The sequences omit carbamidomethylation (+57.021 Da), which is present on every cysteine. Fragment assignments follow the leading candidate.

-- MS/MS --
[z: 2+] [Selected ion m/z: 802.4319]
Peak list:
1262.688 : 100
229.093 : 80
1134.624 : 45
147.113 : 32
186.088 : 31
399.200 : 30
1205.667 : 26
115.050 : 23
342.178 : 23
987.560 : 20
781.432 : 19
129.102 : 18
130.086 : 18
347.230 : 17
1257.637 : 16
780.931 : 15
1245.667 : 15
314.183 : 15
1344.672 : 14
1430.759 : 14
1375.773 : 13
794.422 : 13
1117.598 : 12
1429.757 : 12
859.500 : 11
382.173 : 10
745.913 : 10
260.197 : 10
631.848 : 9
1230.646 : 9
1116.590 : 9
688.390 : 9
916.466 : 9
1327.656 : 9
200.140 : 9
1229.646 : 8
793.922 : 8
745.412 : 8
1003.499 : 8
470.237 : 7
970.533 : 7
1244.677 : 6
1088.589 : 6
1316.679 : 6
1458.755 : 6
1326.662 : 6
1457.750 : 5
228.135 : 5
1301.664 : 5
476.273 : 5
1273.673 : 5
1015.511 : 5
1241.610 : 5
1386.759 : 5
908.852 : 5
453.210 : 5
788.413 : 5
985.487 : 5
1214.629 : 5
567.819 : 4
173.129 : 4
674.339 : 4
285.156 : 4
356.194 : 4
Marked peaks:
129.102: y1-H2O
130.086: y1-NH3
147.113: y1
260.197: y2
347.230: y3
476.273: y4
567.819: y9^2+
631.848: y11^2+
688.390: y12^2+
745.913: y13^2+
793.922: precursor-NH3^2+
794.422: precursor-NH3^2+ isotope
859.500: y7
970.533: y8-NH3
987.560: y8
1015.511: b9
1117.598: y9-NH3
1134.624: y9
1205.667: y10
1229.646: a11
1230.646: a11 isotope
1244.677: y11-H2O
1245.667: y11-NH3
1257.637: b11
1262.688: y11
1316.679: a12
1326.662: b12-H2O
1327.656: b12-H2O isotope
1344.672: b12
1375.773: y12
1429.757: a13
1430.759: a13 isotope
1457.750: b13
1458.755: b13 isotope
Match: [+42.0106]-AN[+0.9840]LGAFQNRLESIK
Confidence in the match: highly likely, 90%
Monoisotopic mass: 1602.8366 Da
Mass error: +7.9 ppm
Order not fixed by the main ion series: N8-R9

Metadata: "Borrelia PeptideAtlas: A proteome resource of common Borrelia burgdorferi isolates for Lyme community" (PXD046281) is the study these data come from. Sample origin: Borreliella burgdorferi. The sample: run type: fraction series; strain: B31-5A4; extract: total proteome, high pH reversed-phase fractionation; fraction: fraction 8.